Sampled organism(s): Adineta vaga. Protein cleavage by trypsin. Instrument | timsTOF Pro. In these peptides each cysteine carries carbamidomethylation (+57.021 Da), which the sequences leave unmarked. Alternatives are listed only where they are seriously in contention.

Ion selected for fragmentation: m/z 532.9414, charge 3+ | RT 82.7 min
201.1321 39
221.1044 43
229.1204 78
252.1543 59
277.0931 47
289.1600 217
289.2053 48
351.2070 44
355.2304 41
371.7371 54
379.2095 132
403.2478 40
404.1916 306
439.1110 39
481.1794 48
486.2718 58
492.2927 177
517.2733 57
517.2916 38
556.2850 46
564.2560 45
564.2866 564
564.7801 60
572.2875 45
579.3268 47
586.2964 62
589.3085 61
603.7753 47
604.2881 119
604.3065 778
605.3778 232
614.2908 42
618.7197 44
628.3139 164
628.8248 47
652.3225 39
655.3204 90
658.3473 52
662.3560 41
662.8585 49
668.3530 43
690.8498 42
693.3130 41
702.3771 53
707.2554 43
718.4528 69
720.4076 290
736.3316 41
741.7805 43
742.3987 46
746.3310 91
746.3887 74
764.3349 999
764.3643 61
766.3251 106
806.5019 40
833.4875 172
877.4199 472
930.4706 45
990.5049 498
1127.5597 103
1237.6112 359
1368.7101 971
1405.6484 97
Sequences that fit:
1) DLLQHLLCSIDNR [0.99]
Chemical formula: C67H113N21O22S; Bond coverage: 10 of 12; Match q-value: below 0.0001
Annotated peaks: y2 = 289.1600; y3 = 404.1916; y4 = 517.2733; y5 = 604.3065; y6 = 764.3349; y7 = 877.4199; y8 = 990.5049; y9 = 1127.5597; y9^2 = 564.2866; y10^2 = 628.3139; y11 = 1368.7101; b2 = 229.1204; b6 = 720.4076; b7 = 833.4875; y5-H2O = 586.2964; y6-H2O = 746.3310; y10-H2O = 1237.6112; b5-H2O = 589.3085; internal-LQH = 379.2095; internal-LLQH = 492.2927